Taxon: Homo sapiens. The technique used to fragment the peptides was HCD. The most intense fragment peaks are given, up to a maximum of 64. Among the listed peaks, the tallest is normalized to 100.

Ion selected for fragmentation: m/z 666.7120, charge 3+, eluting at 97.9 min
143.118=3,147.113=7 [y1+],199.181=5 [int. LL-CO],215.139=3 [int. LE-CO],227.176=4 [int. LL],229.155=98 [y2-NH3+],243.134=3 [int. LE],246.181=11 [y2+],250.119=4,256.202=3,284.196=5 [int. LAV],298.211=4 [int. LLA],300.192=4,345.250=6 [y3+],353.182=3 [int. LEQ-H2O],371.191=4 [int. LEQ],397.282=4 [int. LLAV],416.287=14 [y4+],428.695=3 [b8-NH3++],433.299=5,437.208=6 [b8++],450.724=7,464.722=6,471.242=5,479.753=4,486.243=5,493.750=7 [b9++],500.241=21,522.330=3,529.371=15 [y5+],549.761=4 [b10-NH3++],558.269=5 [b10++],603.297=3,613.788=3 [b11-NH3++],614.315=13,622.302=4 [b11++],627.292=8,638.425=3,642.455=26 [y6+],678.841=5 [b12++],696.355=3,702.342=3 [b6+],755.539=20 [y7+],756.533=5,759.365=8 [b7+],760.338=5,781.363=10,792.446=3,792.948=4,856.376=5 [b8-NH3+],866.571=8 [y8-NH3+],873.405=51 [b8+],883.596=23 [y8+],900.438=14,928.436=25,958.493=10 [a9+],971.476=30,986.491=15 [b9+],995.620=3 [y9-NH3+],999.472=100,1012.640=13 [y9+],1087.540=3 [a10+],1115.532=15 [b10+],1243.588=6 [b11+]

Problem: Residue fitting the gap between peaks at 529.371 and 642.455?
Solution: It works out to 113.084, which fits leucine or isoleucine (L/I) (residue mass 113.084).

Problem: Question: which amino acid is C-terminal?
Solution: K (lysine).

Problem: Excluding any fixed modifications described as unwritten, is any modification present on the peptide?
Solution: No modification to report.

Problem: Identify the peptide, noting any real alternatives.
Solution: IDRETSGNLEQLLLAVVK
Est. probability: 0.99
Not ruled out: none close